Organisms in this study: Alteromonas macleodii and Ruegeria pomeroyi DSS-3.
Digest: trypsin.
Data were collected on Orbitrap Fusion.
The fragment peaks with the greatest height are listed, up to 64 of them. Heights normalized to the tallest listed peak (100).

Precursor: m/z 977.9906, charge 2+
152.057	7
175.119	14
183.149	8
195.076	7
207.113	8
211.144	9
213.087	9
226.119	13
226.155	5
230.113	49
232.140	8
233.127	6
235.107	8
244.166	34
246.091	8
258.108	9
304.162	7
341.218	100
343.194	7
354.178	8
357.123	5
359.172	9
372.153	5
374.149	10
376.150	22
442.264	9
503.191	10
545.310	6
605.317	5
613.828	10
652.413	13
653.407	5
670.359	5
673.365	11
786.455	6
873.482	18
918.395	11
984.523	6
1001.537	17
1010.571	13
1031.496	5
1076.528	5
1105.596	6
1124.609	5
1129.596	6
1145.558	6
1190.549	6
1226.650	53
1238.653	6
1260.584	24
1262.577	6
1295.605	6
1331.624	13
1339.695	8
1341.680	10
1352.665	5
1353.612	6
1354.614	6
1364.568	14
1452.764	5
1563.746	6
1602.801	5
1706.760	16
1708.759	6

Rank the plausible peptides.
{"MNQELTNNPFNPLTPPK": "99%"}

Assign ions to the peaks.
y2-H2O: 226.155
y2: 244.166
b2: 246.091
y3: 341.218
b3-NH3: 357.123
internal NPF: 359.172
internal NQE: 372.153
b3: 374.149
y4: 442.264
b4: 503.191
y12 2+: 670.359
y9: 1010.571
y10: 1124.609
y11: 1238.653
y12: 1339.695

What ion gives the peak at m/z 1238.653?
mz=1238.653; ion=y11; description=the last 11 residues (NNPFNPLTPPK), charge 1+

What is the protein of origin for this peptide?
DNA-directed RNA polymerase subunit beta' (rpoC, Q5LMQ6, Ruegeria pomeroyi), residues 1 to 17.

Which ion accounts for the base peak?
The m/z 341.218 peak is y3, meaning the last 3 residues (PPK), charge 1+.